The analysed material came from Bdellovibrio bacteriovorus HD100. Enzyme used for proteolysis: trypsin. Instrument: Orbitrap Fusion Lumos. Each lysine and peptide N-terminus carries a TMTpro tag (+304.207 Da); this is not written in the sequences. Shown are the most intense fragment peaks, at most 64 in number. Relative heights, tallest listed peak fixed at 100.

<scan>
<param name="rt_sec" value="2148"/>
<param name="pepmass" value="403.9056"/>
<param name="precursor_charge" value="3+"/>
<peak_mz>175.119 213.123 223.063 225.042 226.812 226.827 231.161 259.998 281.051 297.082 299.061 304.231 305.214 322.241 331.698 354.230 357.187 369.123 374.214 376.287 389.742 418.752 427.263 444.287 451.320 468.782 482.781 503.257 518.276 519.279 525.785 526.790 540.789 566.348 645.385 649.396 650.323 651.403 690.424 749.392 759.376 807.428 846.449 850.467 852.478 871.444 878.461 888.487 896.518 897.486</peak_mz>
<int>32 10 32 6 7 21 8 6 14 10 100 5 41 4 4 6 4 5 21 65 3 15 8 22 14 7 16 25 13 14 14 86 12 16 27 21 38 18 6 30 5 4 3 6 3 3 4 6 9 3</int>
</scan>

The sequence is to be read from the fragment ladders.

A neutral mass of 1208.695 Da follows from the precursor at m/z 403.9056 with charge 3+.

y series | from C-terminus | start H2O + H+ (19.018):
y1 175.119: +156.101 = R
y3 374.214: +199.095 = a gap consistent with A + Q
y4 503.257: +129.043 = E
y5 650.323: +147.066 = F
y6 749.392: +99.069 = V
Mass difference, last y ion to MH+: 460.31 = R with the terminal +304.21

That gives RVFE<gap 199.095>R; these steps do not settle the rest.

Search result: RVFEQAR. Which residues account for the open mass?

199.095: QA, 199.096 by calculation
Whole peptide: calculated 1208.695 Da, measured 1208.695.

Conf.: 99%
Identified fragments: y1 (175.119), b1++ (231.161), intact tag (305.214), b3++ (354.230), y3-NH3 (357.187), y3 (374.214), b4++ (418.752), b5++ (482.781), y4 (503.257), y5 (650.323), b3-NH3 (690.424), y6 (749.392)